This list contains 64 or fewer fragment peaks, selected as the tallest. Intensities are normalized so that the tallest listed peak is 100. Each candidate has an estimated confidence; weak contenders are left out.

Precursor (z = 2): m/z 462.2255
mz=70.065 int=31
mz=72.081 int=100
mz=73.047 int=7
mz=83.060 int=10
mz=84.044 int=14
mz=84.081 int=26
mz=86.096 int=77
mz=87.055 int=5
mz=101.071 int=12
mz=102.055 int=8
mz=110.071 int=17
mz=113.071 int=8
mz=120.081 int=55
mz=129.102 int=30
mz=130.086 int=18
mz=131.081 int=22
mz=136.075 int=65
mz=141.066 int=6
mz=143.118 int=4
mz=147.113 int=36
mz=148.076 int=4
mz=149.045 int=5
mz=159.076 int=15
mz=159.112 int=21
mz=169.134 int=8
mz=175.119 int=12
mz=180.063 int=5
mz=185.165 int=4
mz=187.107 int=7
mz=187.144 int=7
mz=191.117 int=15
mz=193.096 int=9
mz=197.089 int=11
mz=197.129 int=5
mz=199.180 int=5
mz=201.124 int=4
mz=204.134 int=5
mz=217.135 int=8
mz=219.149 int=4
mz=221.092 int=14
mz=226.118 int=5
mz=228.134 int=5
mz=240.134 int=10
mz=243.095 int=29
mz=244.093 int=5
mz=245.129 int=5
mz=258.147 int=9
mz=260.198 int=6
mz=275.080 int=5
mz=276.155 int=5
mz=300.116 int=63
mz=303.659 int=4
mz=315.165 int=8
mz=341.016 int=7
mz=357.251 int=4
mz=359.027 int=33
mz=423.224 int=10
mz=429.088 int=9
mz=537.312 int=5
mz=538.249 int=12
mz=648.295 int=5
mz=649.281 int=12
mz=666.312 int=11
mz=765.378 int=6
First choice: ASVQDFEK (confidence 0.99)
Mods: none
Cleavages seen: 6 of 7
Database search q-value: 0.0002
Protein: Transcription termination factor 3, mitochondrial (MTERF3, Q96E29)
Residues: 405-412
Peak annotations:
* 147.113 = y1+
* 276.155 = y2+
* 423.224 = y3+
* 538.249 = y4+
* 666.312 = y5+
* 765.378 = y6+
* 159.076 = b2+
* 258.147 = b3+
* 648.295 = b6+
* 129.102 = y1-H2O+
* 130.086 = y1-NH3+
* 649.281 = y5-NH3+
* 141.066 = b2-H2O+
* 240.134 = b3-H2O+
* 131.081 = a2+
* 315.165 = int SVQ
* 72.081 = imm V
* 84.044 = imm E-H2O
* 84.081 = imm K-NH3
* 101.071 = imm Q
* 102.055 = imm E
* 120.081 = imm F

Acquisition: The study's record names Caenorhabditis elegans and Homo sapiens. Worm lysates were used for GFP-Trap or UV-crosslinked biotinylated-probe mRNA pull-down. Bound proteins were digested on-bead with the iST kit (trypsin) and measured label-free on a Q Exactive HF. The proteins were cleaved with trypsin. Fragment spectra were generated by HCD and measured on Q Exactive HF.